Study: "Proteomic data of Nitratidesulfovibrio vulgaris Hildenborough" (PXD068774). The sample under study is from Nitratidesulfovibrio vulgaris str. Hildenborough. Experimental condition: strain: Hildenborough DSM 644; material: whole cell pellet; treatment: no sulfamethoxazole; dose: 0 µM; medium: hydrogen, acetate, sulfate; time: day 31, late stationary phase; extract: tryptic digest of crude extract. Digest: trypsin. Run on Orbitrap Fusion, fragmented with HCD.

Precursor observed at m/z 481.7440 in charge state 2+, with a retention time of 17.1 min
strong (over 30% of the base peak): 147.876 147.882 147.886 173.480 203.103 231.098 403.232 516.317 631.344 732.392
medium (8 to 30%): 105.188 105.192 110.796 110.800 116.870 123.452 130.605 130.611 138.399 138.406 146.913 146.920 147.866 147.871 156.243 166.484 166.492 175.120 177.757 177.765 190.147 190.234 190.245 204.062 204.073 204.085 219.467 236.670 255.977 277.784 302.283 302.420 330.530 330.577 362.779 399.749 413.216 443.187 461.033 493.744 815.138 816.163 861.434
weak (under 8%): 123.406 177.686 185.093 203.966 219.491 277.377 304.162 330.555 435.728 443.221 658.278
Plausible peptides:
#1 TETDIVER [very strong]
Formula: C39H67N11O17; Theoretical neutral mass: 961.4716 Da; Mass error: +1.9 ppm; Matched intensity: 33%; From protein: Pyridine nucleotide-disulfide oxidoreductase (DVU_1772, Q72B66); Protein positions: 312-319; Neutral mass: 961.473 Da
What each peak is:
732.392: y6
203.103: a2
631.344: y5
516.317: y4
231.098: b2
403.232: y3
861.434: y7
175.120: y1
304.162: y2